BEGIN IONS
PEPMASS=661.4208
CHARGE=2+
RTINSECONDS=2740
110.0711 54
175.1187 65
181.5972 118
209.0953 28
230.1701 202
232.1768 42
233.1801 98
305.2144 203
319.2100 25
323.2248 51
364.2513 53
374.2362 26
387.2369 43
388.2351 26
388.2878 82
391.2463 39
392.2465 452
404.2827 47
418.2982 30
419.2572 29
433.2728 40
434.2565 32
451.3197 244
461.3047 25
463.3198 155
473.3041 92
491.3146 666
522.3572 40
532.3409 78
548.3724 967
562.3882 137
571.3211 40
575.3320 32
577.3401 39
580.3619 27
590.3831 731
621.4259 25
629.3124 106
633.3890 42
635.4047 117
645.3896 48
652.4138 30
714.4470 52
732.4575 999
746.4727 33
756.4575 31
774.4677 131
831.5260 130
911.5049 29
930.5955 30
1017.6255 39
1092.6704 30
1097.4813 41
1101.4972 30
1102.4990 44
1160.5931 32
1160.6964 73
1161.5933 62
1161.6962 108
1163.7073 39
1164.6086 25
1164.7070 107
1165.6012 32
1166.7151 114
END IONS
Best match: (+304.21)-SVVPSPK(+304.21) [99%]
Mods: a TMTpro tag on the N-terminus and a TMTpro tag on K7
Elemental formula: C48[13C]14H106N10[15N]4O16
Theoretical neutral mass: 1320.8262 Da
Matched intensity: 69%
Bond coverage: 6 of 6
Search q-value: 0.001
Neutral mass: 1320.827 Da
Order taken from the database: none
Fragment ions:
732.4575 → y4
548.3724 → y2
590.3831 → b3
491.3146 → b2
392.2465 → b1
451.3197 → y1
305.2144 → whole tag
463.3198 → a2
562.3882 → a3
774.4677 → b5
831.5260 → y5
635.4047 → y3
473.3041 → b2-H2O
364.2513 → a1
714.4470 → y4-H2O
746.4727 → a5
756.4575 → b5-H2O
652.4138 → precursor-H2O++
930.5955 → y6

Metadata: This one is from Mus musculus. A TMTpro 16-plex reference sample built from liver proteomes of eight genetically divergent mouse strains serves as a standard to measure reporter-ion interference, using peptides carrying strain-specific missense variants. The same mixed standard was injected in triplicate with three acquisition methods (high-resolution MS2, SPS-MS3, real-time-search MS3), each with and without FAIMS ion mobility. Sample conditions: material: liver; mixed channels: liver from 8 mouse strains (129S1/SvImJ, A/J, C57BL/6J, CAST/EiJ, NOD/ShiLtJ, NZO/HlLtJ, PWK/PhJ, WSB/EiJ). The protease used was trypsin. Instrument: Orbitrap Eclipse, HCD.